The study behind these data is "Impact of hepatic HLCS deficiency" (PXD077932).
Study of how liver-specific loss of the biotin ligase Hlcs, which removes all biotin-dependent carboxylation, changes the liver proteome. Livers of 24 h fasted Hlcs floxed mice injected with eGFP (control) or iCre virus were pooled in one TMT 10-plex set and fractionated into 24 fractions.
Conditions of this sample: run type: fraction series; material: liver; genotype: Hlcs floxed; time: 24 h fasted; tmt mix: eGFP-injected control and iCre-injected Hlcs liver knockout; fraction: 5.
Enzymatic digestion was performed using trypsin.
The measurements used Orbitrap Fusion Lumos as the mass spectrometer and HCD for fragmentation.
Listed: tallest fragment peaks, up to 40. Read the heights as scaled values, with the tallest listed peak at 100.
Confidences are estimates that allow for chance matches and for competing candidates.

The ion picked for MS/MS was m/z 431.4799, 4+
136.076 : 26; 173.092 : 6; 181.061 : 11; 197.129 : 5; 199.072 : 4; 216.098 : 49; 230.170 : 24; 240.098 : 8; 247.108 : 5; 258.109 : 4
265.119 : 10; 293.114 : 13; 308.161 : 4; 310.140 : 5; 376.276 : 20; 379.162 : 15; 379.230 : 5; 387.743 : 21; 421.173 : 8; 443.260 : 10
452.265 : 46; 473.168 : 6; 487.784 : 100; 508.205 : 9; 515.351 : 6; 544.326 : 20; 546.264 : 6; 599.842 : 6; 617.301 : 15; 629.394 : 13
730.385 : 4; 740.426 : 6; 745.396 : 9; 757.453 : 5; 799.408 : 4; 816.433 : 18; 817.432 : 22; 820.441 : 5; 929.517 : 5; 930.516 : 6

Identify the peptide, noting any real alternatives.
- SQYEQLAEQNRK(+229.16), probability 0.99

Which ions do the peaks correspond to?
376.276: y1+; 387.743: y4++; 452.265: y5++; 487.784: y6++; 544.326: y7++; 216.098: b2+; 379.162: b3+; 508.205: b4+; 515.351: y2-NH3+; 629.394: y3-NH3+; 757.453: y4-NH3+; 379.230: y4-NH3++; 443.260: y5-H2O++; 599.842: y8-NH3++; 745.396: y10-H2O++; 199.072: b2-NH3+; 240.098: int EQ-H2O; 258.109: int EQ; 265.119: int YE-CO; 293.114: int YE; 421.173: int QYE; 136.076: immonium Y; 230.170: tag ion

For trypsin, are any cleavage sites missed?
1 skipped, after R11.

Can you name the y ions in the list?
y1, y4, y5, y6 and y7.

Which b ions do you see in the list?
b2, b3 and b4.